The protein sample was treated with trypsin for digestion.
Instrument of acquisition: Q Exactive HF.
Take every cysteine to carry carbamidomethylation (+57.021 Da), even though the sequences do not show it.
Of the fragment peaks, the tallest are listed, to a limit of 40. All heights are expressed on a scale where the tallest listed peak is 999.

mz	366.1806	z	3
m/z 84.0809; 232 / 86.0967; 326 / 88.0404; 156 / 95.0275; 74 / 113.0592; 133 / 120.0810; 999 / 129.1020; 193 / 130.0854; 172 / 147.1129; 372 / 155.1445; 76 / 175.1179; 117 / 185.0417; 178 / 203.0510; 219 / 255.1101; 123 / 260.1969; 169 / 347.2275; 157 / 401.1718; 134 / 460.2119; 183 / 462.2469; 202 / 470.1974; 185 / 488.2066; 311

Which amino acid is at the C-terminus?
Lysine, symbol K.

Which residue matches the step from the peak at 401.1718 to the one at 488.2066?
Taking the difference yields 87.0348, in agreement with serine (S), residue mass 87.0320.

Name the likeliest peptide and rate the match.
{"DRESFDSLK": "99%"}

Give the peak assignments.
y(1) 147.1129, y(2) 260.1969, y(3) 347.2275, y(4) 462.2469, b(3) 401.1718, b(4) 488.2066, y(1)-H2O 129.1020, y(1)-NH3 130.0854, b(2)-NH3 255.1101, b(4)-H2O 470.1974, a(1) 88.0404, a(4) 460.2119, K-NH3 immonium 84.0809, L/I immonium 86.0967, F immonium 120.0810

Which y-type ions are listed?
y1, y2, y3 and y4.

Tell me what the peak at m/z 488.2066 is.
It is b(4) at m/z 488.2066: the first 4 residues (DRES), charge 1+.

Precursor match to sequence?
Theoretical m/z 366.1805; mass error +0.3 ppm.

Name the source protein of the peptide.
Polysaccharide pyruvyl transferase domain-containing protein (SP_0355, A0A0H2UNJ0), residues 141 to 149.